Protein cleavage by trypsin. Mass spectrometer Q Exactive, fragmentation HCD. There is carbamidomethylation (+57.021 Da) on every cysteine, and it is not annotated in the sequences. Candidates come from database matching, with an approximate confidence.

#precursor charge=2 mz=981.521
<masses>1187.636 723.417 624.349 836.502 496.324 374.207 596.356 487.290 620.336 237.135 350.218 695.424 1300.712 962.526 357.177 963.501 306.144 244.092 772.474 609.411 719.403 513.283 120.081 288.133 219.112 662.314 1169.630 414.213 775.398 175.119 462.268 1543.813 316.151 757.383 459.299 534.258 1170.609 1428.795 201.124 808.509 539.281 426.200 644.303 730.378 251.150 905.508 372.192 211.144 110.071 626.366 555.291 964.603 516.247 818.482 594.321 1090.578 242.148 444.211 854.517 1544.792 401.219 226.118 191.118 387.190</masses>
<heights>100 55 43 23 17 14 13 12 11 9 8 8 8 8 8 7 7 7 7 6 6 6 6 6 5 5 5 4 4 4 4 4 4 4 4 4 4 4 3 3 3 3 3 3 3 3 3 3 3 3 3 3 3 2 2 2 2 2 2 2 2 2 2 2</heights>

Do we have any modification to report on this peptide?
The answer is no.

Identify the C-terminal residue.
Arginine (R)

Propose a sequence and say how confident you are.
{"FASLDQLPQGSVVGTSSLR": "99%"}

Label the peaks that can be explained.
120.081 → F immonium
175.119 → y1
191.118 → a2
201.124 → int SL
211.144 → int LP
219.112 → b2
226.118 → int PQ
242.148 → int QL
244.092 → int DQ
288.133 → b3-H2O
306.144 → b3
316.151 → int SLD
357.177 → int LDQ
387.190 → int ASLD
401.219 → b4-H2O
444.211 → int SLDQ
462.268 → y4
516.247 → b5-H2O
534.258 → b5
594.321 → y12^2
620.336 → y6
644.303 → b6-H2O
662.314 → b6
719.403 → y7
757.383 → b7-H2O
775.398 → b7
905.508 → y9
962.526 → y10
1090.578 → y11
1169.630 → y12-H2O
1170.609 → y12-NH3
1187.636 → y12
1300.712 → y13
1543.813 → y15

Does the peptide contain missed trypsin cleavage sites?
No.

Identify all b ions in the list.
b2, b3, b5, b6 and b7.